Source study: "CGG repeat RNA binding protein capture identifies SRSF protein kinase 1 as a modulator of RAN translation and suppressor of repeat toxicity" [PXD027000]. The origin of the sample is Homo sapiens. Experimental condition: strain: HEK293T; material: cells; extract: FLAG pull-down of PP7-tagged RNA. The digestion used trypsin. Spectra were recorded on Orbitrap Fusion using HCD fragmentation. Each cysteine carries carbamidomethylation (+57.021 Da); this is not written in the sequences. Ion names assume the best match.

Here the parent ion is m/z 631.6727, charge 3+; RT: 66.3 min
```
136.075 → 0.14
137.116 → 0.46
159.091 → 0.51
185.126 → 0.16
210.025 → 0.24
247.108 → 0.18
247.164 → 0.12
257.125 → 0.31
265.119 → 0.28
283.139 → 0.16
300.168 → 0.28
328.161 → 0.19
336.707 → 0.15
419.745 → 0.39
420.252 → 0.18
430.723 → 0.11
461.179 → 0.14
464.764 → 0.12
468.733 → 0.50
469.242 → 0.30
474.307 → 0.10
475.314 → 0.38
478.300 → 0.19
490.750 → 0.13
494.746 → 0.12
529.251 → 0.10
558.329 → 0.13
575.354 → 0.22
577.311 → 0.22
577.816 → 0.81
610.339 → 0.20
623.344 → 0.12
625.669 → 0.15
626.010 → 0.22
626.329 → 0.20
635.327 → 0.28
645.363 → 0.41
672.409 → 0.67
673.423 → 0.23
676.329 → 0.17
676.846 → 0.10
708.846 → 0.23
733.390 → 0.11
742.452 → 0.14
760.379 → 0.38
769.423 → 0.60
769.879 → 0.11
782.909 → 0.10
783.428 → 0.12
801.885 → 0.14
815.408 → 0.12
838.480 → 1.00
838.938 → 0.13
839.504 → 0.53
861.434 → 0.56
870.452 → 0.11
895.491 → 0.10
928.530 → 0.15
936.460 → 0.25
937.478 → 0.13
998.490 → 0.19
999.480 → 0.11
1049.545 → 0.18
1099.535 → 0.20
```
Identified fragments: {"y1 +R(+10.01)": 185.13, "y4 +PYI": 558.33, "y5 +S": 645.36, "y6 +D": 760.38, "y7 +T": 861.43, "y8 +H": 998.49, "y9 +T": 1099.54, "y8-H2O++": 490.75, "b2-H2O": 247.16, "prec-CH4SO+++": 610.34, "prec-H2O+++": 625.67, "Imm-Y": 136.08}
Peptide call: K(+8.01)QVM(+15.99)GLITHTDSPYIR(+10.01) (90%)
Modified residues: a heavy SILAC label on K1, oxidation on M4 and a heavy SILAC label on R16
Calculated monoisotopic mass: 1891.9945 Da
Intensity explained: 18%
Bond coverage: 7 of 15
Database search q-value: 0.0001
Organism: Homo sapiens
Measured neutral mass: 1891.996 Da
Order not fixed by the main ion series: K1-I7, P13-I15